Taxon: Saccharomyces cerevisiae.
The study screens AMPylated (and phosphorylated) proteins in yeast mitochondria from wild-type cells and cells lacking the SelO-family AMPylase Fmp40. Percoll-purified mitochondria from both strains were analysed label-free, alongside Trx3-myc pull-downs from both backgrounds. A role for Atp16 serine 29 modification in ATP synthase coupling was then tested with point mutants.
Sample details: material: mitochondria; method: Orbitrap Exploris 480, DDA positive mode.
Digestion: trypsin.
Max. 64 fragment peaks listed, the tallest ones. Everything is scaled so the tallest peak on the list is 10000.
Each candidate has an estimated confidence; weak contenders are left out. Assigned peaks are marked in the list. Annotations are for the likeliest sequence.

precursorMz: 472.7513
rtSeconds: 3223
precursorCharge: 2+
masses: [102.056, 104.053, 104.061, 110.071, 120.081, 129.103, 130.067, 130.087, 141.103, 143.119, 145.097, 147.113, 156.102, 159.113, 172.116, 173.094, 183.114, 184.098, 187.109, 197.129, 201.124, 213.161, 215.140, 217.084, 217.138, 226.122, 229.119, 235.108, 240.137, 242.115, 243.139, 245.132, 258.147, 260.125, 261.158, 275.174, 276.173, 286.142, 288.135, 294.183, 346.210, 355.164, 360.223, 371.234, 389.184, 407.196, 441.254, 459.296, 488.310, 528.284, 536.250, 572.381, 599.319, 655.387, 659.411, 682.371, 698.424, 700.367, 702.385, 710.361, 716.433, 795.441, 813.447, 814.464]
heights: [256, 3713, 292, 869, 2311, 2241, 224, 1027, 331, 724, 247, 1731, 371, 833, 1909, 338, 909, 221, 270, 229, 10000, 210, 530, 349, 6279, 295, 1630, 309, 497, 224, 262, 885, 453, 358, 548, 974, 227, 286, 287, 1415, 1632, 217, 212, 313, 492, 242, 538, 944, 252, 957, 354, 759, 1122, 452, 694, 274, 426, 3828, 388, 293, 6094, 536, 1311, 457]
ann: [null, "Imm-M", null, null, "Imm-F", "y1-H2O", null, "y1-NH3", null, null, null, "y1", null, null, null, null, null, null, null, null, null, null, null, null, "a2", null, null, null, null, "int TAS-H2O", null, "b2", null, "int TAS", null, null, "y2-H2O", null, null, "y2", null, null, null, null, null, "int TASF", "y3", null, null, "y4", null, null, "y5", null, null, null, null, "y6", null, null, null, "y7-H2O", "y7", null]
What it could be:
#1 MLTASFFK, probability 0.99
Monoisotopic mass: 943.4837 Da | Error: +4.6 ppm | Intensity explained: 43% | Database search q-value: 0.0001 | Species: Saccharomyces cerevisiae